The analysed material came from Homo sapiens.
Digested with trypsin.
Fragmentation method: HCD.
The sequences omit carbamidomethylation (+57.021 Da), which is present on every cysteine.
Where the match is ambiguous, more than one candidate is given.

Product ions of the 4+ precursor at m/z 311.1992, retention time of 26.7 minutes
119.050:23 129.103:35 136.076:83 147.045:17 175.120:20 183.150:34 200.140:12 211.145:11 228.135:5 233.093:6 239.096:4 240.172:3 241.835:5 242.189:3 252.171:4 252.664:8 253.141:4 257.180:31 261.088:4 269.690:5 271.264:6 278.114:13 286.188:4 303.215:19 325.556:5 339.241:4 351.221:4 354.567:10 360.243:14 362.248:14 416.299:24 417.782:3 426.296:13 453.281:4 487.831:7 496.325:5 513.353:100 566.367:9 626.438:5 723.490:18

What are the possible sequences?
1) YNLKPIPLKR (prob. 99%)

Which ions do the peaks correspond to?
136.076 is Y immonium, 175.120 is y1, 183.150 is int PI-CO, 200.140 is y3-NH3^2, 211.145 is int PI, 228.135 is int NL, 241.835 is y6^3, 242.189 is int LK, 257.180 is y4^2, 261.088 is b2-NH3, 278.114 is b2, 286.188 is y2-NH3, 303.215 is y2, 339.241 is int LKP, 360.243 is y9^3, 362.248 is y6^2, 416.299 is y3, 417.782 is y7-NH3^2, 426.296 is y7^2, 453.281 is int NLKP, 496.325 is y4-NH3, 513.353 is y4, 626.438 is y5, 723.490 is y6

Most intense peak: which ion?
What appears at m/z 513.353 is y4, namely the last 4 residues (PLKR), charge 1+.

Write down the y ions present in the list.
y1, y2, y3, y4, y5, y6, y7 and y9.

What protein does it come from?
Serine/threonine-protein phosphatase 1 regulatory subunit 10 (PPP1R10, Q96QC0), residues 236 to 245.

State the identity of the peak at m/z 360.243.
m/z 360.243 is due to y9^3, that is, the last 9 residues (NLKPIPLKR), charge 3+.